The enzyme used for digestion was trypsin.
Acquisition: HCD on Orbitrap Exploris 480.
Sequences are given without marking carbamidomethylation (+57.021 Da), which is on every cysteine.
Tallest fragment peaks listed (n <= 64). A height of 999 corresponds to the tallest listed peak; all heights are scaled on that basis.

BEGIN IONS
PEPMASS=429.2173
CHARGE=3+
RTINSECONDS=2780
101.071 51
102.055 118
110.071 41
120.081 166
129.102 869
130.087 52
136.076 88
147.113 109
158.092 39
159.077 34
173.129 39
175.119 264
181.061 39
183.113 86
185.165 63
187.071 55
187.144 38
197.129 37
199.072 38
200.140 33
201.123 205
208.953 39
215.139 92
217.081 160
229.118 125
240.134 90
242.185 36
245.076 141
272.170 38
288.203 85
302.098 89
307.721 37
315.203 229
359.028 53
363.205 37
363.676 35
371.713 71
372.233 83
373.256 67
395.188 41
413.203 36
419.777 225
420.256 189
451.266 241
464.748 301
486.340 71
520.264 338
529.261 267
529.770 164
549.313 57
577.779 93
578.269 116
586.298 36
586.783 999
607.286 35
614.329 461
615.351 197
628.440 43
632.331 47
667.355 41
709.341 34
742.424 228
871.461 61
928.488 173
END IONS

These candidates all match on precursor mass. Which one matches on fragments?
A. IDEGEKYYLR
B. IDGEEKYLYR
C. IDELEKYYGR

Option A. Counting the matched b and y ions gives 11 for A, 9 for B and 6 for C.

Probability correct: 99%
Identified fragments: 586.783 [y9²⁺] | 614.329 [y4] | 520.264 [y8-H2O²⁺] | 464.748 [y7²⁺] | 175.119 [y1] | 451.266 [y3] | 742.424 [y5] | 201.123 [a2] | 928.488 [y7] | 217.081 [int. DE-CO] | 245.076 [int. DE] | 229.118 [b2] | 102.055 [imm. E] | 578.269 [y9-NH3²⁺] | 577.779 [y9-H2O²⁺] | 302.098 [int. DEG] | 136.076 [imm. Y] | 288.203 [y2] | 371.713 [y5²⁺] | 871.461 [y6] | 187.071 [int. EG] | 158.092 [y1-NH3] | 363.205 [y5-NH3²⁺] | 159.077 [int. EG-CO]